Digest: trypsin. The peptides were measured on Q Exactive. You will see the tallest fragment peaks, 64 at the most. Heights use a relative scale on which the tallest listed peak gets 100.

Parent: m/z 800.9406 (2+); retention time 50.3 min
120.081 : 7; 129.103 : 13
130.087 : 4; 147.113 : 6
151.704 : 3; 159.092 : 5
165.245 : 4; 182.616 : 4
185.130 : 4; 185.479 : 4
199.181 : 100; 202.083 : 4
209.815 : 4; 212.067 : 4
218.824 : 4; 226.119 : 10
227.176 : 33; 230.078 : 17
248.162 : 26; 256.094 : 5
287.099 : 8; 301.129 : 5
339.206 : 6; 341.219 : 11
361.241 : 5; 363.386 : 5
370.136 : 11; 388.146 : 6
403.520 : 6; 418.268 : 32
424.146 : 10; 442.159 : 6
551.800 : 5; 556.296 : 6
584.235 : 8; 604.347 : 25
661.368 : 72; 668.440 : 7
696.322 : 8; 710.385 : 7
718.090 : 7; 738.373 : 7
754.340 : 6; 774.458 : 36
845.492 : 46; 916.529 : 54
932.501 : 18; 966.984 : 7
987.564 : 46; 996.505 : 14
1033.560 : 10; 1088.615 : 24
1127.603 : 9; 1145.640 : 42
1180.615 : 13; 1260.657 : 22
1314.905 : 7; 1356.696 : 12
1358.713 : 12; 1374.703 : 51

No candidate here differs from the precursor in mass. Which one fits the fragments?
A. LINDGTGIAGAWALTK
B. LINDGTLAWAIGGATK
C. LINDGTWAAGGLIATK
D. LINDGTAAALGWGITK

D (LINDGTAAALGWGITK). Counting the matched b and y ions gives 10 for A, 9 for B, 9 for C and 16 for D.

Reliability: 0.99
Fragment annotation: y1-H2O+ at 129.103 | y1-NH3+ at 130.087 | y1+ at 147.113 | imm W at 159.092 | int AL at 185.130 | a2+ at 199.181 | int ND-CO at 202.083 | b2+ at 227.176 | int ND at 230.078 | y2+ at 248.162 | int NDG at 287.099 | int GWG at 301.129 | b3+ at 341.219 | y3+ at 361.241 | int NDGT at 388.146 | y4+ at 418.268 | y5+ at 604.347 | y6+ at 661.368 | b8-H2O+ at 738.373 | y7+ at 774.458 | y8+ at 845.492 | y9+ at 916.529 | y10+ at 987.564 | y11+ at 1088.615 | y12+ at 1145.640 | y13+ at 1260.657 | y14-H2O+ at 1356.696 | y14+ at 1374.703